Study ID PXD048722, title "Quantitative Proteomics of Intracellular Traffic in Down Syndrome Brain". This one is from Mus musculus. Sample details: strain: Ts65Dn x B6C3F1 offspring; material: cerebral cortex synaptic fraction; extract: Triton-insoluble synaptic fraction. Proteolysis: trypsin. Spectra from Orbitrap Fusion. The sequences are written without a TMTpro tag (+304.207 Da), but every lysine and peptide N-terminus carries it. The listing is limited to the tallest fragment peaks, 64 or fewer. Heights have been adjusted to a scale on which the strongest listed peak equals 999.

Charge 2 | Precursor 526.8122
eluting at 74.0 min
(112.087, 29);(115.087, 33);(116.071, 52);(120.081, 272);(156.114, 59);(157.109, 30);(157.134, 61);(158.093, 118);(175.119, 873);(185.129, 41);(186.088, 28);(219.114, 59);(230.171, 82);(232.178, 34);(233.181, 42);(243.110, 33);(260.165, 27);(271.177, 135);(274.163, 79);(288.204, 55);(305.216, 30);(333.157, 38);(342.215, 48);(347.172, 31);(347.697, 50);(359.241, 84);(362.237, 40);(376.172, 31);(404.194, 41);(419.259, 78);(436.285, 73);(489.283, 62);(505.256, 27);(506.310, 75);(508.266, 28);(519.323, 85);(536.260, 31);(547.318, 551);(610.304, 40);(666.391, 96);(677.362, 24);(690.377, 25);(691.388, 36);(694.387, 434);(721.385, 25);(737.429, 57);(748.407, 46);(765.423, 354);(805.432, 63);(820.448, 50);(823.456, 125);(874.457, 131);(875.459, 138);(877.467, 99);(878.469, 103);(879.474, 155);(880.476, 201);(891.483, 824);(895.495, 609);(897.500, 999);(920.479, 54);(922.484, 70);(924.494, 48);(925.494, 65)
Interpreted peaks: 175.119 -> y1 +R, 288.204 -> y2 +I, 359.241 -> y3 +A, 506.310 -> y4 +F, 691.388 -> y6 +GQ, 362.237 -> b1 +G, 419.259 -> b2 +G, 547.318 -> b3 +Q, 694.387 -> b4 +F, 765.423 -> b5 +A, 157.109 -> y1-H2O, 158.093 -> y1-NH3, 271.177 -> y2-NH3, 342.215 -> y3-NH3, 489.283 -> y4-NH3, 677.362 -> b4-NH3, 519.323 -> a3, 666.391 -> a4, 737.429 -> a5, 157.134 -> internal AI-CO, 185.129 -> internal AI, 186.088 -> internal GQ, 219.114 -> internal FA, 333.157 -> internal GQF, 347.172 -> internal QFA, 404.194 -> internal GQFA, 112.087 -> Imm-R-NH3, 120.081 -> Imm-F, 305.216 -> cleaved tag
Candidates:
1. GGQFAIR (99%)
Modified residues: only the fixed ones
Theoretical neutral mass: 1051.6099 Da
Precursor error: -0.1 ppm
Bonds covered: 6 of 6
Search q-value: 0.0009
Protein match: Mitochondrial import receptor subunit TOM7 homolog (Tomm7, Q9D173)
Residues: 18-24
Taxon: Mus musculus
Measured neutral mass: 1051.610 Da
Stretches of unproven order: none